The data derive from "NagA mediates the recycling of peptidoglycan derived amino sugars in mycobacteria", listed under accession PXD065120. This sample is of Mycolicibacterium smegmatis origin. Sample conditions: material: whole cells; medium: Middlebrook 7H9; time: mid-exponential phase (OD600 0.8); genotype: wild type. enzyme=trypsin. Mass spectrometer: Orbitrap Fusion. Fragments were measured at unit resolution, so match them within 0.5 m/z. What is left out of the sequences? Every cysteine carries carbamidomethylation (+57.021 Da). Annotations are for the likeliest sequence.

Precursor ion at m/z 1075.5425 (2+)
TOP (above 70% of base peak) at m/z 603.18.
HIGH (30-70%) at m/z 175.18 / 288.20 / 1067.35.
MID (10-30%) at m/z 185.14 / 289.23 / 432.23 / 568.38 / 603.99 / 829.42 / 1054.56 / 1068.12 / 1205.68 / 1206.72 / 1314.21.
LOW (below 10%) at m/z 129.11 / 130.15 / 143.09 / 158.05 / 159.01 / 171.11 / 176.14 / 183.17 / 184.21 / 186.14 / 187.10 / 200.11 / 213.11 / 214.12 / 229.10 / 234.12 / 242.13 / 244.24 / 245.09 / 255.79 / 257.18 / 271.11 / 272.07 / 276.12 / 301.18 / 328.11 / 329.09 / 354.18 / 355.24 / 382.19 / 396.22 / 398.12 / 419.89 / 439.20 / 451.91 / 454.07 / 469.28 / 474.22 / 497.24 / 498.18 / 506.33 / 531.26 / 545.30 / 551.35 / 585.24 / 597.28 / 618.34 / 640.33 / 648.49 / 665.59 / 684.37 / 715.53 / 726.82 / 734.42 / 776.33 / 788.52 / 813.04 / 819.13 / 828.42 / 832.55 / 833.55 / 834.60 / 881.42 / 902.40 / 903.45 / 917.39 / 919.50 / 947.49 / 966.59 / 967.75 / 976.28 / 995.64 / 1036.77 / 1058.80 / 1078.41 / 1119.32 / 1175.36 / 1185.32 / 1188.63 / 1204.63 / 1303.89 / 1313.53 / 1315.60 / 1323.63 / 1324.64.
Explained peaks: 175.18 y1; 288.20 y2; 474.22 y4; 545.30 y5; 828.42 y7; 1204.63 y10; 603.18 y10(2+); 585.24 b7; 684.37 b8; 158.05 y1-17; 966.59 y8-18; 382.19 b5-18; 497.24 b6-17; 568.38 b7-17; 301.18 a4; 1067.35 parent-17(2+)
First choice: GTGIANAVFDGYRPWAGEIR - 99%
Mods: none
Molecular formula: C97H144N28O28
Calculated monoisotopic mass: 2149.0705 Da
Mass error: -0.0 ppm
Explained intensity: 35%
Neutral mass: 2149.070 Da